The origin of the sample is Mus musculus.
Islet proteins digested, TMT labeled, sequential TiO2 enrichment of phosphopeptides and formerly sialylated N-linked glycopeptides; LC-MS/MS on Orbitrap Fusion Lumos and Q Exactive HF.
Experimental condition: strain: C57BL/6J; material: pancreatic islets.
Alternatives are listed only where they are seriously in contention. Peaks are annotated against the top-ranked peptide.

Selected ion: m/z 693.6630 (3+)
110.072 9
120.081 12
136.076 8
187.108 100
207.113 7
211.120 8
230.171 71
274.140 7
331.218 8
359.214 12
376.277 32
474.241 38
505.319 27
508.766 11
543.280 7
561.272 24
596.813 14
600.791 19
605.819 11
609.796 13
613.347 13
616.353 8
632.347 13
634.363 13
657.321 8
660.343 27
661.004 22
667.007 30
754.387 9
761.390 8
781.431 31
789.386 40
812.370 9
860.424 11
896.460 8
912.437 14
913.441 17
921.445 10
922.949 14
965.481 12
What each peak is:
376.277 y1
505.319 y2
634.363 y3
781.431 y4
896.460 y5
359.214 b1
474.241 b2
561.272 b3
660.343 b4
789.386 b5
860.424 b6
508.766 b7²⁺
616.353 y3-H2O
965.481 y6-H3PO4
596.813 y8-H3PO4²⁺
754.387 y11-H3PO4²⁺
600.791 b9-H3PO4²⁺
331.218 a1
632.347 a4
761.390 a5
661.004 precursor-H3PO4³⁺
187.108 int SV
120.081 F immonium
230.171 intact tag
What it could be: {"[TMT6plex]-EDSVEARS[Phospho]DFEEK[TMT6plex]": 0.99}
Mods: a TMT 6/10/11-plex tag on the N-terminus, phosphorylation on S8 and a TMT 6/10/11-plex tag on K13; Calculated mass: 2077.9611 Da; Bond coverage: 12 of 12; Organism: Mus musculus; Neutral mass: 2077.967 Da